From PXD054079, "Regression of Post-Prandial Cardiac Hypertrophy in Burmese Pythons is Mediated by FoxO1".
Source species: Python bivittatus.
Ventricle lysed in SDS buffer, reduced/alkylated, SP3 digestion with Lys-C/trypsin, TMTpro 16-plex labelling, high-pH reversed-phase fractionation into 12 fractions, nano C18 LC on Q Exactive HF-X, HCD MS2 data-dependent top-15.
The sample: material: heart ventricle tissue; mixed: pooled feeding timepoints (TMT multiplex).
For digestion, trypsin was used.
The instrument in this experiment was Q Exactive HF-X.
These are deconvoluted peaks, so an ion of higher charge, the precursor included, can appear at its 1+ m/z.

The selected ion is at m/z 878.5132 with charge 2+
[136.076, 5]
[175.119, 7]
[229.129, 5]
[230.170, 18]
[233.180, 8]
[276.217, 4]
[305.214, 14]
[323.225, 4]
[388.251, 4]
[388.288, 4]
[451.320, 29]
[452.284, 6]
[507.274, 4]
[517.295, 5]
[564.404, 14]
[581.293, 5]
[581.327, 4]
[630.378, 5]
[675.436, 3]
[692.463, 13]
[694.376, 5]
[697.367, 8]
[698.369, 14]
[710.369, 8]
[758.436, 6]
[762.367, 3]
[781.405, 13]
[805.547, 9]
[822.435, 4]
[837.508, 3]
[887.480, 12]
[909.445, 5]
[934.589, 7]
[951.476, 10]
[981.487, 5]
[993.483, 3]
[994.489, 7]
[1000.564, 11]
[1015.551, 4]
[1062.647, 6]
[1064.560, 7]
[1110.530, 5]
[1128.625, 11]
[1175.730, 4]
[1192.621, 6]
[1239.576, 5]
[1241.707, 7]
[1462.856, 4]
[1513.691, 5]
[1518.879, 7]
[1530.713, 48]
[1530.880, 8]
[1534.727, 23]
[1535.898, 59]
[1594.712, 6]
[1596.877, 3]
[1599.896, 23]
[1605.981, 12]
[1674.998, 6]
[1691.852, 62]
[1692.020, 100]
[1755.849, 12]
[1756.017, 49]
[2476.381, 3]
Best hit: [+304.2071]-M[+15.9949]ELQEIQLK[+304.2071]
Conf.: 50%
Other possibilities: [+304.2071]-M[+15.9949]EIQEIQLK[+304.2071] [45%]
The sequence fits with Ile and with Leu.
Observed mass: 1755.012 Da
Matched peaks under the best match:
[136.076, 5] unassigned
[175.119, 7] unassigned
[229.129, 5] unassigned
[230.170, 18] unassigned
[233.180, 8] unassigned
[276.217, 4] unassigned
[305.214, 14] whole tag
[323.225, 4] unassigned
[388.251, 4] unassigned
[388.288, 4] unassigned
[451.320, 29] y1
[452.284, 6] unassigned
[507.274, 4] unassigned
[517.295, 5] b2-CH4SO
[564.404, 14] y2
[581.293, 5] b2
[581.327, 4] unassigned
[630.378, 5] b3-CH4SO
[675.436, 3] y3-NH3
[692.463, 13] y3
[694.376, 5] b3
[697.367, 8] unassigned
[698.369, 14] unassigned
[710.369, 8] unassigned
[758.436, 6] b4-CH4SO
[762.367, 3] unassigned
[781.405, 13] unassigned
[805.547, 9] y4
[822.435, 4] b4
[837.508, 3] unassigned
[887.480, 12] b5-CH4SO
[909.445, 5] unassigned
[934.589, 7] y5
[951.476, 10] b5
[981.487, 5] unassigned
[993.483, 3] unassigned
[994.489, 7] unassigned
[1000.564, 11] b6-CH4SO
[1015.551, 4] unassigned
[1062.647, 6] y6
[1064.560, 7] b6
[1110.530, 5] unassigned
[1128.625, 11] b7-CH4SO
[1175.730, 4] y7
[1192.621, 6] b7
[1239.576, 5] unassigned
[1241.707, 7] b8-CH4SO
[1462.856, 4] unassigned
[1513.691, 5] unassigned
[1518.879, 7] unassigned
[1530.713, 48] unassigned
[1530.880, 8] unassigned
[1534.727, 23] unassigned
[1535.898, 59] unassigned
[1594.712, 6] unassigned
[1596.877, 3] unassigned
[1599.896, 23] unassigned
[1605.981, 12] unassigned
[1674.998, 6] unassigned
[1691.852, 62] unassigned
[1692.020, 100] unassigned
[1755.849, 12] unassigned
[1756.017, 49] precursor
[2476.381, 3] unassigned